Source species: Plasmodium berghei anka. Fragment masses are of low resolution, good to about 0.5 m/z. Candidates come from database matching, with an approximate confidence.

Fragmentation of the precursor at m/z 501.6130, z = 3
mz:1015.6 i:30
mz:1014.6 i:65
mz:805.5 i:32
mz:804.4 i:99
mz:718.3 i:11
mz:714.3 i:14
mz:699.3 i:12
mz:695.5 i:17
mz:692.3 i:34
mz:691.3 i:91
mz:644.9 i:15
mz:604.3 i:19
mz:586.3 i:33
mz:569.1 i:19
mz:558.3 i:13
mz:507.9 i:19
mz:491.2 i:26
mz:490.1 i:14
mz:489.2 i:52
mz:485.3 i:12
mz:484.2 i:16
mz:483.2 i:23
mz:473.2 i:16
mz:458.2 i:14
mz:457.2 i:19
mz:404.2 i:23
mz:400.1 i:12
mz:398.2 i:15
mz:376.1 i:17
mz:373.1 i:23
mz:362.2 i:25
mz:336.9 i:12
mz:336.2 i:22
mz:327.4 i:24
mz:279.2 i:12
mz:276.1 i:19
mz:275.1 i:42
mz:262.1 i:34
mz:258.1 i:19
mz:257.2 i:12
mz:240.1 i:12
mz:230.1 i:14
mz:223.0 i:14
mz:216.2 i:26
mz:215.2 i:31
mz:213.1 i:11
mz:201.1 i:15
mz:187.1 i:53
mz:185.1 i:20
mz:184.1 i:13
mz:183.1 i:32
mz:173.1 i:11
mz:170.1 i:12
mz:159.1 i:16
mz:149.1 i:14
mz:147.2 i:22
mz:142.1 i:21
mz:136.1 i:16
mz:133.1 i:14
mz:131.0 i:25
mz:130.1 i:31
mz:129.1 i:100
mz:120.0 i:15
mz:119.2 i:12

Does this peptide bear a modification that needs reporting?
Affirmative: carbamidomethylation on C3.

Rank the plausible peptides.
ITC[Carbamidomethyl]NPIISLESKK
Certainty: 99%
Close rivals: none found

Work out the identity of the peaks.
y1-H2O: 129.1
y7: 804.4
y6: 691.3
y9: 1014.6
a2: 187.1
b4: 489.2
y2: 275.1
y6 13C: 692.3
b5: 586.3
y7 13C: 805.5
b2: 215.2
y9 13C: 1015.6
y4: 491.2
y3: 362.2
y1: 147.2
y5: 604.3
y9²⁺: 507.9
y2-NH3: 258.1
y12²⁺: 695.5
y4-H2O: 473.2
y11²⁺: 644.9
b4 13C: 490.1
a5: 558.3
b6: 699.3
y2-H2O: 257.2